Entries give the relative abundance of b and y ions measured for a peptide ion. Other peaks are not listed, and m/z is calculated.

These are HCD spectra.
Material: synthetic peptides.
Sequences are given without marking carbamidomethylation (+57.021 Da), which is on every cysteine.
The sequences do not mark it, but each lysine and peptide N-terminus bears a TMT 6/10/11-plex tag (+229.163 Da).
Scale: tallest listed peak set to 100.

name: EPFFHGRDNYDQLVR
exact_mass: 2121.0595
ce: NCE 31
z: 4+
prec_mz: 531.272
mz: [175.12, 274.19, 359.21, 387.27, 405.88, 443.89, 444.23, 456.27, 458.23, 507.25, 515.33, 536.59, 556.27, 579.27, 588.63, 603.33, 618.31, 630.36, 665.33, 686.84, 750.40, 760.37, 804.38, 833.91, 868.40, 882.43, 907.46, 924.95, 1022.49]
height: [14, 8, 32, 13, 5, 5, 6, 23, 34, 5, 32, 37, 2, 8, 10, 69, 72, 18, 15, 100, 37, 37, 18, 4, 12, 3, 6, 3, 3]
ann: ["y1+", "y2+", "b1+", "y3+", "b8+++", "b9+++", "b5++", "b2+", "y11+++", "y12+++", "y4+", "b11+++", "y13+++", "b12+++", "y14+++", "b3+", "y10++", "y5+", "b9++", "y11++", "b4+", "y12++", "b11++", "y13++", "b12++", "y14++", "y7+", "b13++", "y8+"]

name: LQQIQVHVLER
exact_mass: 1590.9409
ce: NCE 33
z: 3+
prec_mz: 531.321
mz: [175.12, 304.16, 327.19, 343.25, 376.72, 417.25, 440.75, 471.31, 497.30, 516.31, 538.82, 588.36, 599.37, 644.90, 653.37, 709.42, 712.46, 752.44, 840.51, 880.50, 939.58, 993.58]
height: [26, 7, 61, 15, 11, 37, 3, 46, 4, 67, 23, 7, 100, 3, 76, 4, 36, 42, 34, 28, 18, 4]
ann: ["y1+", "y2+", "y5++", "b1+", "y6++", "y3+", "y7++", "b2+", "y8++", "y4+", "b7++", "b8++", "b3+", "b9++", "y5+", "b10++", "b4+", "y6+", "b5+", "y7+", "b6+", "y8+"]

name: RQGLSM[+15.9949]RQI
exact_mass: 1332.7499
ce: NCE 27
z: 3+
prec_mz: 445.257
mz: [132.10, 193.64, 257.67, 260.16, 325.67, 342.72, 382.21, 386.24, 416.26, 459.76, 537.81, 563.30, 650.33]
height: [2, 2, 2, 1, 1, 1, 2, 100, 2, 3, 5, 1, 5]
ann: ["y1+", "b1++", "b2++", "y2+", "y5++", "b4++", "y6++", "b5++", "y3+", "b6++", "b7++", "y4+", "y5+"]

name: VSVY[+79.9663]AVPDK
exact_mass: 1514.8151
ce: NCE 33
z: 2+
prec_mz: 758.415
mz: [329.24, 376.28, 416.27, 491.30, 515.34, 588.36, 687.42, 829.41, 928.47, 1001.49, 1100.56, 1140.55, 1187.59]
height: [75, 93, 29, 3, 16, 100, 9, 14, 30, 6, 5, 16, 16]
ann: ["b1+", "y1+", "b2+", "y2+", "b3+", "y3+", "y4+", "b5+", "b6+", "y6+", "y7+", "b8+", "y8+"]

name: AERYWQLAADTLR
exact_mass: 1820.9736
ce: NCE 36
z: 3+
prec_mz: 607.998
mz: [175.12, 293.68, 389.25, 468.25, 504.28, 532.28, 575.31, 588.82, 624.34, 646.35, 659.86, 717.37, 759.44, 767.90, 824.44, 887.49]
height: [44, 17, 67, 6, 6, 22, 17, 17, 22, 33, 11, 100, 28, 22, 6, 11]
ann: ["y1+", "b3++", "y3+", "b5++", "y4+", "b6++", "y5+", "b7++", "b8++", "y6+", "b9++", "b10++", "y7+", "b11++", "b12++", "y8+"]

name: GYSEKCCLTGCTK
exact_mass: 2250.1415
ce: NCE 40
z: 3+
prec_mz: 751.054
mz: [287.19, 376.28, 450.26, 477.32, 512.30, 537.29, 592.31, 637.35, 666.33, 672.33, 694.38, 728.87, 779.39, 793.42, 795.42, 887.92, 901.45, 908.51, 1068.54, 1228.57]
height: [47, 100, 44, 44, 19, 28, 22, 34, 47, 75, 100, 28, 25, 19, 88, 16, 12, 34, 31, 38]
ann: ["b1+", "y1+", "b2+", "y2+", "b5++", "b3+", "b6++", "y3+", "b4+", "b7++", "y4+", "b8++", "b9++", "y9++", "y5+", "b11++", "y11++", "y6+", "y7+", "y8+"]

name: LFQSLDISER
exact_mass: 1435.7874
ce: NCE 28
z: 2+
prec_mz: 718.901
mz: [175.12, 304.16, 343.25, 391.19, 490.32, 504.28, 618.38, 619.30, 705.41, 732.39, 818.50, 819.42, 933.52, 947.48, 1046.61, 1094.55, 1133.64, 1262.68]
height: [34, 2, 36, 5, 12, 100, 10, 3, 6, 3, 6, 8, 73, 8, 10, 28, 4, 14]
ann: ["y1+", "y2+", "b1+", "y3+", "b2+", "y4+", "b3+", "y5+", "b4+", "y6+", "b5+", "y7+", "b6+", "y8+", "b7+", "y9+", "b8+", "b9+"]

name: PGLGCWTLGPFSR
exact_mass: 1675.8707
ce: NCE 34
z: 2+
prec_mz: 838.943
mz: [175.12, 262.15, 384.24, 497.33, 506.27, 554.35, 563.29, 676.38, 714.38, 777.43, 900.46, 963.50, 1001.51, 1114.59, 1171.61, 1180.56, 1293.64, 1350.66, 1415.73, 1502.77]
height: [100, 10, 56, 80, 23, 31, 51, 27, 36, 32, 23, 22, 46, 49, 54, 61, 15, 20, 13, 25]
ann: ["y1+", "y2+", "b2+", "b3+", "y4+", "b4+", "y5+", "y6+", "b5+", "y7+", "b6+", "y8+", "b7+", "b8+", "b9+", "y10+", "y11+", "y12+", "b11+", "b12+"]

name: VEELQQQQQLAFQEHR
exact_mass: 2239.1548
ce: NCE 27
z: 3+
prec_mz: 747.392
mz: [175.12, 312.18, 329.24, 358.68, 394.20, 441.22, 450.74, 458.28, 514.77, 569.28, 578.80, 587.32, 642.83, 700.41, 706.86, 716.35, 787.38, 828.47, 900.47, 956.53, 1028.53, 1033.53, 1084.58, 1156.59, 1212.64, 1284.64, 1340.70, 1412.70]
height: [18, 30, 6, 8, 8, 18, 6, 8, 7, 26, 5, 57, 5, 79, 6, 55, 91, 100, 54, 40, 37, 3, 24, 24, 7, 7, 2, 2]
ann: ["y1+", "y2+", "b1+", "y5++", "y6++", "y3+", "y7++", "b2+", "y8++", "y4+", "y9++", "b3+", "y10++", "b4+", "y11++", "y5+", "y6+", "b5+", "y7+", "b6+", "y8+", "b15++", "b7+", "y9+", "b8+", "y10+", "b9+", "y11+"]

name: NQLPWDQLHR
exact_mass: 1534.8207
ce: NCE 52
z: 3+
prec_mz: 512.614
mz: [175.12, 312.18, 344.21, 425.26, 472.27, 553.32, 585.36, 668.35, 854.43, 951.48]
height: [35, 10, 100, 6, 95, 13, 10, 6, 2, 1]
ann: ["y1+", "y2+", "b1+", "y3+", "b2+", "y4+", "b3+", "y5+", "y6+", "y7+"]

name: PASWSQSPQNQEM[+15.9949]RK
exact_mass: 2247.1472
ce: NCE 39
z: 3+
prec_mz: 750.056
mz: [266.69, 327.22, 340.21, 376.28, 398.26, 485.29, 532.38, 589.81, 638.34, 671.37, 681.85, 758.40, 789.40, 882.44, 886.46, 925.95, 973.49, 1198.61, 1312.65]
height: [23, 5, 12, 74, 86, 100, 12, 9, 16, 60, 5, 65, 12, 7, 56, 12, 74, 7, 9]
ann: ["y2++", "b1+", "y3++", "y1+", "b2+", "b3+", "y2+", "y7++", "y8++", "b4+", "y9++", "b5+", "y11++", "y12++", "b6+", "y13++", "b7+", "b9+", "b10+"]

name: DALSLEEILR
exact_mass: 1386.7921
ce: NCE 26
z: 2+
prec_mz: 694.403
mz: [175.12, 288.20, 345.20, 401.29, 416.23, 529.32, 530.33, 616.35, 659.37, 729.43, 858.48, 859.49, 972.57, 987.52, 1043.61, 1100.60]
height: [90, 7, 65, 75, 29, 45, 86, 10, 9, 10, 68, 48, 25, 100, 50, 41]
ann: ["y1+", "y2+", "b1+", "y3+", "b2+", "b3+", "y4+", "b4+", "y5+", "b5+", "b6+", "y7+", "y8+", "b7+", "y9+", "b8+"]

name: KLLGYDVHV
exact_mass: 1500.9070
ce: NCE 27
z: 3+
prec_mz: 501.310
mz: [255.15, 350.76, 354.21, 407.30, 517.34, 574.86, 624.39, 692.92]
height: [16, 1, 20, 2, 1, 100, 65, 2]
ann: ["y2+", "b2++", "y3+", "b3++", "b5++", "b6++", "b7++", "b8++"]